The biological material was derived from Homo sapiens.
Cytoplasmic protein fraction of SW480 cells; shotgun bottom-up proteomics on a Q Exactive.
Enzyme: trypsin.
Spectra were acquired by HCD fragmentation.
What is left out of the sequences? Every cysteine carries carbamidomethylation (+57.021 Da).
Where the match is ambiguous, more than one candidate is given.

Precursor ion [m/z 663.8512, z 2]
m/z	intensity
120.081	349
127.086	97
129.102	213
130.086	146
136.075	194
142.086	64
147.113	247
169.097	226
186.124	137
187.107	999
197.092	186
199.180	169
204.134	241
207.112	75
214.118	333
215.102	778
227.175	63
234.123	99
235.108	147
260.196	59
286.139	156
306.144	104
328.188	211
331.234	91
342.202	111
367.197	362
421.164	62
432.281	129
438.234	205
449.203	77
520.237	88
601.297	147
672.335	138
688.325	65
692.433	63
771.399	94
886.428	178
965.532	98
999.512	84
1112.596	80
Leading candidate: VN[+0.9840]FGTDFLTAIK
P(correct): 99%
Elemental formula: C62H95N13O19; Mass error: +0.9 ppm; Explained intensity: 49%; Organism: Homo sapiens; Stretches of unproven order: V1-N2, G4-T5, F7-L8
Peak annotations:
187.107 a(2)
215.102 b(2)
120.081 F immonium
147.113 y(1)
129.102 y(1)-H2O
197.092 b(2)-H2O
130.086 y(1)-NH3
432.281 y(4)
306.144 internal FGT
965.532 y(9)
331.234 y(3)
520.237 b(5)
1112.596 y(10)
692.433 y(6)
260.196 y(2)
Apparently also in the isolation window: DVLLDVAYAYGK (2+), giving y(2) 204.134, b(3) 328.188, y(3) 367.197, y(4) 438.234, y(5) 601.297, y(6) 672.335, y(7) 771.399, y(8) 886.428, y(9) 999.512